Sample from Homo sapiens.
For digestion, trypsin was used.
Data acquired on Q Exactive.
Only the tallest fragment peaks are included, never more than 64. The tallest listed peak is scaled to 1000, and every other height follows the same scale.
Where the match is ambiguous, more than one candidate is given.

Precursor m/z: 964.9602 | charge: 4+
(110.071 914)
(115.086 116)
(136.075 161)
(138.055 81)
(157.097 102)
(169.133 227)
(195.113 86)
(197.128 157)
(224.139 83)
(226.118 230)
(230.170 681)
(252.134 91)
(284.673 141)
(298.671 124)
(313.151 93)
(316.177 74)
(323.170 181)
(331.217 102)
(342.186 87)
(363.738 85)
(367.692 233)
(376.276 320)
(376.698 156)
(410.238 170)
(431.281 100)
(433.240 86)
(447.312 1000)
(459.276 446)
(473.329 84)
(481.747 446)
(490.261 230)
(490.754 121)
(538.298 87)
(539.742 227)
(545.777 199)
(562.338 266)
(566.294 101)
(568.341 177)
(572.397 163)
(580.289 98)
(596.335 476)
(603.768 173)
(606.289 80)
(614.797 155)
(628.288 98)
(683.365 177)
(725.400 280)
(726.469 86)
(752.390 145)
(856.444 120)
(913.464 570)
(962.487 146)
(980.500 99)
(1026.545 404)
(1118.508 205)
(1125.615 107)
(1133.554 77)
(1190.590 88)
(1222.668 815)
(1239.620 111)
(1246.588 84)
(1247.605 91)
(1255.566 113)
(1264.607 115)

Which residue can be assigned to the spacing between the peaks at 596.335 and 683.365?
Between the peaks lies a gap of 87.030, matching serine (S), for which the residue mass is 87.032.

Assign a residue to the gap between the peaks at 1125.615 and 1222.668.
The peaks are 97.053 apart, matching proline (P) with residue mass 97.053.

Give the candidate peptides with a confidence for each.
[+229.1629]-TQHSS[+79.9663]LDQSSPPQSGVSTSYNHPVLGMYDAK[+229.1629]
Confidence in the match: 0.98

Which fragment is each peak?
y2 (447.312), Imm-H (110.071), y9 (1222.668), tag ion (230.170), y6 (913.464), b3 (596.335), b2 (459.276), y7 (1026.545), y1 (376.276), y4 (725.400), y3 (562.338), internal-PQ (226.118), b7^2+ (539.742), internal-PV-CO (169.133), internal-PPQ (323.170), a3 (568.341), b4 (683.365), b8^2+ (603.768), Imm-Y (136.075), internal-PV (197.128), b5-H3PO4^2+ (376.698), b5-H3PO4 (752.390), b3^2+ (298.671), b7-H3PO4^2+ (490.754), y5 (856.444), y8 (1125.615), b1 (331.217), internal-GV (157.097), internal-PPQSGV (566.294), a2 (431.281), b7-H3PO4 (980.500), internal-PQS (313.151), y20^2+ (1190.590), b4^2+ (342.186), b6-H3PO4^2+ (433.240), internal-PP (195.113), y19-NH3^2+ (1133.554)

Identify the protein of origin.
Histone deacetylase 4 (HDAC4, P56524), residues 206 to 236.

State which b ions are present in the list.
b1, b2, b3, b4, b7 and b8.

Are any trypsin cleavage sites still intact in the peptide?
Missed sites: 0.